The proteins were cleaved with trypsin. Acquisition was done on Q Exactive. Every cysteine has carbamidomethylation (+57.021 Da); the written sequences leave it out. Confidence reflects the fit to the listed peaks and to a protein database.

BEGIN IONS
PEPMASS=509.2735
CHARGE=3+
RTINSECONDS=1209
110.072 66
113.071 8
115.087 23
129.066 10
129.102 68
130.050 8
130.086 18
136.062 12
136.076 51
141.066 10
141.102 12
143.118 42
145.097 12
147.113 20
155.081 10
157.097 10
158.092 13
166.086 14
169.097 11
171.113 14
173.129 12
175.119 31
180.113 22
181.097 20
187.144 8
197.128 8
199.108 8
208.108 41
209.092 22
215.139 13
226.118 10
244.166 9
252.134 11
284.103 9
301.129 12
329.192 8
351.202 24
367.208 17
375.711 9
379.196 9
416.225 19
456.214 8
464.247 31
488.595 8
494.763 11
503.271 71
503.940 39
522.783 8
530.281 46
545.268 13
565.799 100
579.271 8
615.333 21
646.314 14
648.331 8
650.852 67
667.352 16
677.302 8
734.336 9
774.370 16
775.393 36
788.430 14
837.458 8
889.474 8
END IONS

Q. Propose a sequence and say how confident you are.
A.
1. QPAVAAGRPVDTTSR	near certain, 99%

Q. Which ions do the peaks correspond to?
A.
129.066	internal-AG
141.102	internal-PA-CO
143.118	internal-AV-CO
158.092	y1-NH3
169.097	internal-PA
171.113	internal-AV
175.119	y1
197.128	internal-PV
208.108	b2-H2O
209.092	b2-NH3
226.118	b2
367.208	b8-H2O 2+
379.196	b4-NH3
416.225	b9-NH3 2+
464.247	y4
494.763	y9 2+
503.271	precursor-H2O 3+
522.783	b11-H2O 2+
530.281	y10 2+
565.799	y11 2+
579.271	y5
615.333	y12 2+
650.852	y13 2+
667.352	b14-H2O 2+
775.393	y7

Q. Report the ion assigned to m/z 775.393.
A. m/z 775.393 is labelled y7, which refers to the last 7 residues (PVDTTSR), charge 1+.

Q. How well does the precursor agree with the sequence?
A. The calculated value is m/z 509.2742, and the resulting error is -1.4 ppm.

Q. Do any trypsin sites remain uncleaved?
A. Missed sites: 0.

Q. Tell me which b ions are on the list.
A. b2.